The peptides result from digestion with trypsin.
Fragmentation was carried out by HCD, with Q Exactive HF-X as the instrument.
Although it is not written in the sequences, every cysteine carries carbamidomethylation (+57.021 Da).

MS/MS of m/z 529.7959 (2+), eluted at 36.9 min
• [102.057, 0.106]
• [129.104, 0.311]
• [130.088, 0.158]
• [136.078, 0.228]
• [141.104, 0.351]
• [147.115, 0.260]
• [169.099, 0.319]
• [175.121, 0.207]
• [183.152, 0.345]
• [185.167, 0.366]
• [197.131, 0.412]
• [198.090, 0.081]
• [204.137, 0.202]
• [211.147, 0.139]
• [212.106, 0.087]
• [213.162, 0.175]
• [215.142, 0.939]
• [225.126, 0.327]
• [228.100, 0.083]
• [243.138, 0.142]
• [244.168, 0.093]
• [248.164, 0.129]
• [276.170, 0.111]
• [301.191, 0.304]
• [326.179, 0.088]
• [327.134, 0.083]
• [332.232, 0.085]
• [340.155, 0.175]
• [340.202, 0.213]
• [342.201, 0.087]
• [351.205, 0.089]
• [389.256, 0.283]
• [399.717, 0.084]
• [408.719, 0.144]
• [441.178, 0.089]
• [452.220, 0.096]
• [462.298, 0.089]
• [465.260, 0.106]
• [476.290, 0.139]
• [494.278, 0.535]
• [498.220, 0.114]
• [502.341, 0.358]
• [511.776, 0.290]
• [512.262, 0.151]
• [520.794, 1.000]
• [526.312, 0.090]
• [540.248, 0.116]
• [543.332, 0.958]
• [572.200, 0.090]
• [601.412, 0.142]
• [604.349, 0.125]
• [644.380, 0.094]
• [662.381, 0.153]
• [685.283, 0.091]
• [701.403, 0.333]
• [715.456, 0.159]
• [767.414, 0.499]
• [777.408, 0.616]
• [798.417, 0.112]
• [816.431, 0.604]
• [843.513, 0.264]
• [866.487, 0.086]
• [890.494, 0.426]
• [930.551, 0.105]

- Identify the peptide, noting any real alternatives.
  APIDAETITK (firm, 99%)

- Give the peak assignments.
  102.057 → immonium E
129.104 → y1-H2O
130.088 → y1-NH3
141.104 → a2
147.115 → y1
169.099 → b2
248.164 → y2
462.298 → y4
494.278 → y9++
520.794 → p-H2O++
662.381 → y6
777.408 → y7
890.494 → y8

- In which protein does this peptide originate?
  Pitrilysin family protein (RAK27_06505, A0AAW9K1V1, Carnobacterium maltaromaticum), residues 30 to 39.